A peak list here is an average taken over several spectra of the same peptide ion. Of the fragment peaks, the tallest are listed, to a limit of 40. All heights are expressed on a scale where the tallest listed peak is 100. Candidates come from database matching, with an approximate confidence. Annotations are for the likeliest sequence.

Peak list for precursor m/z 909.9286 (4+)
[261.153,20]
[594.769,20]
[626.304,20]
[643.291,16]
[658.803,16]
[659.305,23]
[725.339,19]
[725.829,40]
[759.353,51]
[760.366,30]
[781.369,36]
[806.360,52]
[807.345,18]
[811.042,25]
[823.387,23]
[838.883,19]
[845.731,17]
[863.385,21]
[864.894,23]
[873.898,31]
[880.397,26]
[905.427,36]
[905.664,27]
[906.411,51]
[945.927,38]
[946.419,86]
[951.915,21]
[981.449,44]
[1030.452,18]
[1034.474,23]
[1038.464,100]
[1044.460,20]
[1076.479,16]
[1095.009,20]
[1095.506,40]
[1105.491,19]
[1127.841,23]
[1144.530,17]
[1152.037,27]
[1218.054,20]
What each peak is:
  759.35 y13^2+
  823.39 y14^2+ +Q
  880.40 y15^2+ +N
  945.93 y16^2+ +M
  981.45 y17^2+ +A
  1038.46 y18^2+ +N
  1095.01 y19^2+ +L
  1152.04 y20^2+ +N
  811.04 y21^3+ +Q
  261.15 b2 +FL
  806.36 b8
  905.43 b9 +V
  1034.47 b10 +E
  1105.49 b11 +A
  659.31 b7-18
  905.66 parent-17^4+
  1095.51 y19^2+ iso1
Proposed peptides:
1) FLSGGQSEVEATQNLNAMNQGPNPWHVSFSYAR (90%)
Elemental formula: C159H234N46O51S | Calculated monoisotopic mass: 3635.6852 Da | Backbone bonds with an ion: 14 of 32 | Order not shown by the fragments: F1-L2, S3-E8, G21-R33

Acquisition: Source species: Zea mays. Peptide fragmentation: CID.